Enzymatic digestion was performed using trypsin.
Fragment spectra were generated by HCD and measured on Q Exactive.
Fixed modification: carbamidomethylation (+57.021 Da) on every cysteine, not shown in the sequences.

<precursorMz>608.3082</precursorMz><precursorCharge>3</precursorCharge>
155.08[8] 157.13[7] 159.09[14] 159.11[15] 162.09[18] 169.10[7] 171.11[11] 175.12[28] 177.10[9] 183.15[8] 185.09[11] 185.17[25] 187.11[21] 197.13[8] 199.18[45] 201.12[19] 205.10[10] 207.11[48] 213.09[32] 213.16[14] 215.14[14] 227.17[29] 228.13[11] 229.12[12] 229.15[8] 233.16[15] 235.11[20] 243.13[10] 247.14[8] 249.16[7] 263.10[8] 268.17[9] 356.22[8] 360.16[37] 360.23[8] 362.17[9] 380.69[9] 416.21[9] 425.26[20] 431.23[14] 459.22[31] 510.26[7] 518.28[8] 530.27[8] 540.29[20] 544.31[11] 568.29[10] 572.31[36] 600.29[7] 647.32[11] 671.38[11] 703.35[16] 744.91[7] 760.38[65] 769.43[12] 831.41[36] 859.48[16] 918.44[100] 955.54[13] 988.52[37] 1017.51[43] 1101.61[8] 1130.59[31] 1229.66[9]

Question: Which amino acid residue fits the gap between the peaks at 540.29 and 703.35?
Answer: Observed difference: 163.06. Matching residue: tyrosine (Y). Residue mass: 163.06.

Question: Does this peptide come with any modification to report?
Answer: No modification to report.

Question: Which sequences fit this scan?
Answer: FSPDFVLVSAGYDLHR 0.99

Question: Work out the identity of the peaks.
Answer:
y1: 175.12
y3: 425.26
y4: 540.29
y5: 703.35
y6: 760.38
y6 2+: 380.69
y7: 831.41
y7 2+: 416.21
y8: 918.44
y9: 1017.51
y10: 1130.59
y11: 1229.66
y14 3+: 530.27
b2: 235.11
a2: 207.11
internal-PDF: 360.16
internal-FVL: 360.23
internal-DFV: 362.17
internal-PDFV: 459.22
internal-PDFVL: 572.31
internal-PDFVLV: 671.38